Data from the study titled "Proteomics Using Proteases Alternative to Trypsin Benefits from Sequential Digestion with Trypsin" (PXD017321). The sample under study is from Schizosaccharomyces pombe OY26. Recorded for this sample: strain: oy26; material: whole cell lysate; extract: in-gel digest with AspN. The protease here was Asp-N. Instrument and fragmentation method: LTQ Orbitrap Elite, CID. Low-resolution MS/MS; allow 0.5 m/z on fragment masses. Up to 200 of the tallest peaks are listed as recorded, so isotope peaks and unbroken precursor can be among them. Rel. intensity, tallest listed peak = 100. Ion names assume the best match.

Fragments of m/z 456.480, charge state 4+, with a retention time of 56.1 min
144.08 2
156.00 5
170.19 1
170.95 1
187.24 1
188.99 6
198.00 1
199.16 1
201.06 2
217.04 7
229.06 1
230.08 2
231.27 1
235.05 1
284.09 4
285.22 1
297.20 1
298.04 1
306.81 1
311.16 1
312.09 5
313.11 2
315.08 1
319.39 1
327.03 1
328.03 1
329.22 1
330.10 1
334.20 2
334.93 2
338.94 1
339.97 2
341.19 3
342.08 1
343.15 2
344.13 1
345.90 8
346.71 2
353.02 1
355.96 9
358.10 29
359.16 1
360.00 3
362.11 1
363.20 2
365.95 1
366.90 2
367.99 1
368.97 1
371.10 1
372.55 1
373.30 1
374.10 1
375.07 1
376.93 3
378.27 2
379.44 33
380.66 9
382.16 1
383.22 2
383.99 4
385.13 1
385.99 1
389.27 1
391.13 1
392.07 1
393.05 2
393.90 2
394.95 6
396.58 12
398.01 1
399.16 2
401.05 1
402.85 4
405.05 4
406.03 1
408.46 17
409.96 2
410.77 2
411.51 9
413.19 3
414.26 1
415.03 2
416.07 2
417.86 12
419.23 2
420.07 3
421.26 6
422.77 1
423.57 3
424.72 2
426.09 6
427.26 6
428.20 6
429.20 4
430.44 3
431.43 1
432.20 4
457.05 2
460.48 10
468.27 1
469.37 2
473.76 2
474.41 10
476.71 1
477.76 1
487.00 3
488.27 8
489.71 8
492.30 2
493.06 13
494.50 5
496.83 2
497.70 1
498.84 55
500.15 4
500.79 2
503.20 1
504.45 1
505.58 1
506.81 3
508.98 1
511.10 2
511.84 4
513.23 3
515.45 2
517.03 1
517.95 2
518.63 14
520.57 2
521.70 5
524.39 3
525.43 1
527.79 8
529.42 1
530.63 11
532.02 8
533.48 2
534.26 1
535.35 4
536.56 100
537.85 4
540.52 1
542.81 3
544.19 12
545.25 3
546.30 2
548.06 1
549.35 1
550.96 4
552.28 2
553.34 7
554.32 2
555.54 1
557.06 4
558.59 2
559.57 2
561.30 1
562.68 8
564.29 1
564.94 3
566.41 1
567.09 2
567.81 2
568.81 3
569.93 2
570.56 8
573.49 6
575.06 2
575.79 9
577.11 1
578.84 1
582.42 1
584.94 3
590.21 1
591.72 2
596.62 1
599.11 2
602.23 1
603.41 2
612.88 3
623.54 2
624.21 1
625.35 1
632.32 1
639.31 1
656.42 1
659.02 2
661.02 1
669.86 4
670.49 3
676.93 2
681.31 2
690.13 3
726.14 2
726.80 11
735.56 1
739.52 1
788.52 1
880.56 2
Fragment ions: 536.56 y13+++, 498.84 y12+++ or b9-H2O++, 518.63 y8++, 726.80 b12++, 460.48 y11+++, 345.90 y8+++, 217.04 b2, 156.00 y1, 284.09 y2
Peptide candidates: {"DTIDTKNPEKYFSKH": "99%"}
PTMs: none; Elemental formula: C81H123N21O27; Calculated mass: 1821.8897 Da; Intensity explained: 27%; Backbone bonds with an ion: 6 of 14; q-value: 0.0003; From protein: Peroxiredoxin tpx1 (tpx1, O74887); Protein positions: 178-192; Measured neutral mass: 1821.891 Da; Stretches of unproven order: D1-T2, I3-D4, T5-N7, P8-F12